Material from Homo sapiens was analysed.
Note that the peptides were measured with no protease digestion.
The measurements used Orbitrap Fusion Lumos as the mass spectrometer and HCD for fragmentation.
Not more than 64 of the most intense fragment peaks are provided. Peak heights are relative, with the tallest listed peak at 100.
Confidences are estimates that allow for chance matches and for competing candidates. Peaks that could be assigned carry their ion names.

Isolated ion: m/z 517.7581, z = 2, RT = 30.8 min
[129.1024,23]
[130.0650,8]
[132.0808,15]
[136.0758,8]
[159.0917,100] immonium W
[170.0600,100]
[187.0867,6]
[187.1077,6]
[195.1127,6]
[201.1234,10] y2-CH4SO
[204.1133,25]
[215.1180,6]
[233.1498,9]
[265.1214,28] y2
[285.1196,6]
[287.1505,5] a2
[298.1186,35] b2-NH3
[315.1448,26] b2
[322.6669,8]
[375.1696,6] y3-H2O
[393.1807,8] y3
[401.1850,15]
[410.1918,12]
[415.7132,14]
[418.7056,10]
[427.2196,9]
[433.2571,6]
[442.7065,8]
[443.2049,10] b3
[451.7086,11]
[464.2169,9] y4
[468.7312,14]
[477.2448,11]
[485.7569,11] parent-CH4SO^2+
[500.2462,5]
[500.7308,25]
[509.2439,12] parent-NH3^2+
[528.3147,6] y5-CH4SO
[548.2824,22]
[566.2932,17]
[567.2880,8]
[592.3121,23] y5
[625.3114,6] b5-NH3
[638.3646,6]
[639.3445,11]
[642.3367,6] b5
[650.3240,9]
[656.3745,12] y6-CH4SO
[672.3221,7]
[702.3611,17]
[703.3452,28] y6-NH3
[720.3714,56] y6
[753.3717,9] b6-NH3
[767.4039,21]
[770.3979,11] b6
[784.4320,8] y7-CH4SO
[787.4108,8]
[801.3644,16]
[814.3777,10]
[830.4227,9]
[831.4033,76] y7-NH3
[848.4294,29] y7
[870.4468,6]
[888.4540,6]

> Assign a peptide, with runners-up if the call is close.
WQQKAQM[+15.9949]V (0.99)

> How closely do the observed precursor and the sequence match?
m/z calculated: 517.7580. Resulting error: +0.1 ppm.

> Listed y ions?
y2, y3, y4, y5, y6 and y7.